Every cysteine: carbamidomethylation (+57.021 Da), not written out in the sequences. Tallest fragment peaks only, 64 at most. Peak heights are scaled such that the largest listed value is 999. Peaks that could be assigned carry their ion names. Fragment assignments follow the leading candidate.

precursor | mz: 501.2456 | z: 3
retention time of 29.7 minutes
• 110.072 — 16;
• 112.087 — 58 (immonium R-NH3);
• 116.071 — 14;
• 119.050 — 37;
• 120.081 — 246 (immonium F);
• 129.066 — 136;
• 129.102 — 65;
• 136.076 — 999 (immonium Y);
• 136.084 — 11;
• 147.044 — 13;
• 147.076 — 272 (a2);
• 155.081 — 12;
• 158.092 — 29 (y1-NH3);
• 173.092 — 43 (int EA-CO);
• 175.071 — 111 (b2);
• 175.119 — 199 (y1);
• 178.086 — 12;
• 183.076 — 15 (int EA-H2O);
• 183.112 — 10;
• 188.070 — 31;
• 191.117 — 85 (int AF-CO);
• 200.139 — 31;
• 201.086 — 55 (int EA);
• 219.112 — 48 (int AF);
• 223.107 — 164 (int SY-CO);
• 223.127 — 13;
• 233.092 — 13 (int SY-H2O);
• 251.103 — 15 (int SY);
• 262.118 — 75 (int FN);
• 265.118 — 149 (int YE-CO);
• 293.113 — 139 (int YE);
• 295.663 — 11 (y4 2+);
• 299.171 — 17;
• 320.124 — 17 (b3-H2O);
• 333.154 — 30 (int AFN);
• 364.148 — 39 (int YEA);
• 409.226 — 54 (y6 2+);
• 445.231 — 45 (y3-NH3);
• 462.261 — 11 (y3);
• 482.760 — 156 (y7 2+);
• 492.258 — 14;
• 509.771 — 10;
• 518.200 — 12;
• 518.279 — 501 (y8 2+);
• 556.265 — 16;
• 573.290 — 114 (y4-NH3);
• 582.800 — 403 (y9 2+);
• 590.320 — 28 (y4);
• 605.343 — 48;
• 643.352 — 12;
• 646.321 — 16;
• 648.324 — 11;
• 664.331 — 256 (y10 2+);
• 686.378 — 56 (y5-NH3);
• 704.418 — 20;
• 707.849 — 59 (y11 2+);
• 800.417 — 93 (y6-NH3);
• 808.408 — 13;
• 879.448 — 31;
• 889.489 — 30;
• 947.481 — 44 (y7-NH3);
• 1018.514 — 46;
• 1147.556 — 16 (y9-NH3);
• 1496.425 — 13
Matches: {"SSYEAFNIQMRR": "99%"}
Precursor mass error: +0.4 ppm | Residues whose order the peaks leave open: N7-I8, M10-R11

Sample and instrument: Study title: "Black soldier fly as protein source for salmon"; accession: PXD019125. The biological source of the sample is Salmo salar. The sample: material: skin mucus; time: 7 weeks of feeding. For digestion, trypsin was used. The instrument in this experiment was Q Exactive; ions were fragmented by HCD.